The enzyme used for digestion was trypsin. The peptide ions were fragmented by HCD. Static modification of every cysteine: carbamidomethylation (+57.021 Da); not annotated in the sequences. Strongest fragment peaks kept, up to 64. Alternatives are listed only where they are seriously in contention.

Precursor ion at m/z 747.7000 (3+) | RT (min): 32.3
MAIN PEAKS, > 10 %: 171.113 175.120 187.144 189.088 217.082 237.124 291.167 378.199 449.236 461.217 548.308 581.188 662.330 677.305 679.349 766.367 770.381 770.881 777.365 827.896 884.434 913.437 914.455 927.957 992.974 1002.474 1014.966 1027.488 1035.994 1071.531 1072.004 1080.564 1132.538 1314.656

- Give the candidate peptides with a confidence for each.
  VASESLDERNNIFSMVASGSK (prob. 99%)

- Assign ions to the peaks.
  171.113: b2
189.088: int. SE-CO
217.082: int. SE
291.167: y3
378.199: y4
449.236: y5
548.308: y6
662.330: y7-NH3
679.349: y7
766.367: y8
770.381: y14^2+
770.881: y14^2+ 13C
827.896: y15^2+
884.434: y16^2+
913.437: y9
927.957: y17^2+
1027.488: y19-NH3^2+
1035.994: y19^2+
1071.531: y20^2+